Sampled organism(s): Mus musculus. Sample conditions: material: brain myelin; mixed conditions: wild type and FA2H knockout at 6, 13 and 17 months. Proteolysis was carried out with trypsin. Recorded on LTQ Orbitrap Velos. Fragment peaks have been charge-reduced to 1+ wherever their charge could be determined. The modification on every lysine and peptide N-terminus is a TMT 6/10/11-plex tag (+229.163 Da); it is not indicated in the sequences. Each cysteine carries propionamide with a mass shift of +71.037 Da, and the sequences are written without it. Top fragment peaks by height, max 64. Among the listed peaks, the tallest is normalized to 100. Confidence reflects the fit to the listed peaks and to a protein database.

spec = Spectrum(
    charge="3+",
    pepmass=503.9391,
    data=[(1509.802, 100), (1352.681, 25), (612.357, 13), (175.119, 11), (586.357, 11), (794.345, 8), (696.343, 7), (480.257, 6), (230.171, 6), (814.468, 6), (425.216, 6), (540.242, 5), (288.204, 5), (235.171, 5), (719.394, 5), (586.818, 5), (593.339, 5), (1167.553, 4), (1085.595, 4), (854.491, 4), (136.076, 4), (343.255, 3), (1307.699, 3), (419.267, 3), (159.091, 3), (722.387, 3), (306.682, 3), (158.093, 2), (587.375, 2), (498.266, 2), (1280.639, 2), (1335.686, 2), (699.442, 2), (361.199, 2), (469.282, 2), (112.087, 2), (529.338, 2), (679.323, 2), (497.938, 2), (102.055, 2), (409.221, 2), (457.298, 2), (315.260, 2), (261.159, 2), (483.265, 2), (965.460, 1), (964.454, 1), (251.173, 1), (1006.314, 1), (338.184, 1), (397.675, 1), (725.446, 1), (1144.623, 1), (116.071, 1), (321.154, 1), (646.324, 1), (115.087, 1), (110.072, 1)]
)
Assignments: 175.119 (y1); 338.184 (y2); 425.216 (y3); 540.242 (y4); 696.343 (y5); 1167.553 (y9); 343.255 (b1); 529.338 (b2); 586.357 (b3); 699.442 (b4); 814.468 (b5); 1085.595 (b7); 586.818 (b8 2+); 1335.686 (b9); 158.093 (y1-NH3); 321.154 (y2-NH3); 679.323 (y5-NH3); 794.345 (y6-NH3); 397.675 (y6-NH3 2+); 964.454 (y8-NH3); 315.260 (a1); 1307.699 (a9); 497.938 (precursor-H2O 3+); 498.266 (precursor-NH3 3+); 1509.802 (precursor); 112.087 (imm(R-NH3)); 136.076 (imm(Y)); 159.091 (imm(W)); 230.171 (tag ion); 965.460 (y8-NH3 M+1)
Candidate: LWGIDRDSYR, probability 0.99
Modifications: only the fixed ones | Molecular formula: C65[13C]4H105N18[15N]O19 | Precursor error: +1.1 ppm | Intensity explained: 67% | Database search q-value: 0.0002 | Residues whose order the peaks leave open: none